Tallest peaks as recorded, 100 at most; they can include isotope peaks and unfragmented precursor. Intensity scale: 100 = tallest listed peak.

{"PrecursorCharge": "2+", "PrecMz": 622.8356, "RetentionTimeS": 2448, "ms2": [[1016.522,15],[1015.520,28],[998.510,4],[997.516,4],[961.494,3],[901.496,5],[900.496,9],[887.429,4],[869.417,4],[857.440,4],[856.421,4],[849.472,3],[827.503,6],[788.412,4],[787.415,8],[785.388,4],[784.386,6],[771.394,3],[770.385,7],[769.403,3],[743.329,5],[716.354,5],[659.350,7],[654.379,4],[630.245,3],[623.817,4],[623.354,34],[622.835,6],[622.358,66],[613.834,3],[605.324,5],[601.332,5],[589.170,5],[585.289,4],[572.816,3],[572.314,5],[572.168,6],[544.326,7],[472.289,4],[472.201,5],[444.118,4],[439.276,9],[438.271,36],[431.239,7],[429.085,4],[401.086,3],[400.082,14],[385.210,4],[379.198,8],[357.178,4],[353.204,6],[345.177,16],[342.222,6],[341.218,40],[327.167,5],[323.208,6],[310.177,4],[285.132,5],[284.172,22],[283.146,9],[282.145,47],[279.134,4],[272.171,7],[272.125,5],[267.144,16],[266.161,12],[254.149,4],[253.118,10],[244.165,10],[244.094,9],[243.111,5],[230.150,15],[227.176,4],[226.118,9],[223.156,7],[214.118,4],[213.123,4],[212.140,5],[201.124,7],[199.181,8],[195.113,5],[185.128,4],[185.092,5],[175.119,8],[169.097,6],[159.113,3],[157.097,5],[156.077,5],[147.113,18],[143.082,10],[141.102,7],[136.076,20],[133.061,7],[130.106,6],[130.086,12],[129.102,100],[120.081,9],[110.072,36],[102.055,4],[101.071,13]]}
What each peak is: y(1) +K 147.113, y(2) +H 284.172, y(3) +F 431.239, y(4) +L 544.326, y(5) +D 659.350, y(6) +Q 787.415, y(7) +I 900.496, y(8) +D 1015.520, y(9)^2 +K 572.314, b(2) +TK 230.150, b(3) +D 345.177, b(8) 961.494, y(1)-H2O 129.102, y(1)-NH3 130.086, y(2)-H2O 266.161, y(2)-NH3 267.144, y(6)-H2O 769.403, y(6)-NH3 770.385, y(8)-H2O 997.516, b(2)-H2O 212.140, b(2)-NH3 213.123, b(3)-H2O 327.167, p-H2O^2 613.834, p^2 622.835, internal DIQ 357.178, internal DIQD 472.201, imm(Q) 101.071, imm(H) 110.072, imm(F) 120.081, y(1)-H2O 13C 130.106, y(9)^2 13C 572.816, y(6)-NH3 13C 771.394, y(6) 13C 788.412, y(7) 13C 901.496, y(8)-H2O 13C 998.510, y(8) 13C 1016.522
Sequence: TKDIQDLFHK, very strong, 99%
Modifications: none
Molecular formula: C56H89N15O17
Monoisotopic mass: 1243.6561 Da
Precursor error: +0.5 ppm
Backbone bonds with an ion: 9 of 9
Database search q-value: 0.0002
Source protein: LD40489p (SF2, Q9V3W7)
Position in protein: 20-29
Precursor neutral mass: 1243.657 Da

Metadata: Source organism: Drosophila melanogaster. The digest was prepared with trypsin. Mass spectrometer Q Exactive, fragmentation HCD.